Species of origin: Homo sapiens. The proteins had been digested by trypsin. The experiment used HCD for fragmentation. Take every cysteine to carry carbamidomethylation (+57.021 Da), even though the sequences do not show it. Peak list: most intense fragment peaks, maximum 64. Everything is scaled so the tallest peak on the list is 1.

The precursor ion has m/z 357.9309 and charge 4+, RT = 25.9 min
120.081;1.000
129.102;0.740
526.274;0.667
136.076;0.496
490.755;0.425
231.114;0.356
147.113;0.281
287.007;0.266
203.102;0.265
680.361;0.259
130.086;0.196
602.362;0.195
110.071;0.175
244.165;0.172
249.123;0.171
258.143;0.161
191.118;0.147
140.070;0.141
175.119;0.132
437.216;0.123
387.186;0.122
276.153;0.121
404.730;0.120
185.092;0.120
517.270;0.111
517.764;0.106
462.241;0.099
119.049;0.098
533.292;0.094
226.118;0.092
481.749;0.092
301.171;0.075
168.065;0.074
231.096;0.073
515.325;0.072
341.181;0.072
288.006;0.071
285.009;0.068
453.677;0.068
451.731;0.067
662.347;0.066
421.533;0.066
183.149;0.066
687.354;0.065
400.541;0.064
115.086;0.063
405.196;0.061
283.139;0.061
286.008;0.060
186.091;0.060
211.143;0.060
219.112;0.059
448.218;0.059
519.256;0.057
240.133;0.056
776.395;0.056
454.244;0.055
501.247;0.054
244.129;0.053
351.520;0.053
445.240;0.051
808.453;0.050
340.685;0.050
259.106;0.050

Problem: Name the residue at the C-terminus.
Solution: That is lysine (K).

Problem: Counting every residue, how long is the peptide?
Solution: A total of 12 residues.

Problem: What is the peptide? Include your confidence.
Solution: TEFAGDKFKEEK [99%]

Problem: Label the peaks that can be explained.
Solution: 120.081 imm(F) | 129.102 y1-H2O | 526.274 y9++ | 490.755 y8++ | 147.113 y1 | 203.102 y3++ | 680.361 y5 | 130.086 y1-NH3 | 258.143 y2-H2O | 191.118 internal-FA-CO | 387.186 y3-H2O | 276.153 y2 | 404.730 y6++ | 517.270 y9-H2O++ | 517.764 y9-NH3++ | 462.241 y7++ | 533.292 y4 | 481.749 y8-H2O++ | 231.096 b2 | 662.347 y5-H2O | 405.196 y3 | 219.112 internal-FA | 448.218 internal-GDKF | 244.129 internal-DK | 808.453 y6 | 340.685 y5++

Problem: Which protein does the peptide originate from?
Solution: Mitochondrial import inner membrane translocase subunit TIM44 (TIMM44, O43615), residues 211 to 222.

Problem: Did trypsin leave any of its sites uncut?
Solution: Cleavage was missed after K7 and K9, for a total of 2.

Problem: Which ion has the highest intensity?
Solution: m/z 120.081 is due to imm(F), that is, the immonium ion of phenylalanine.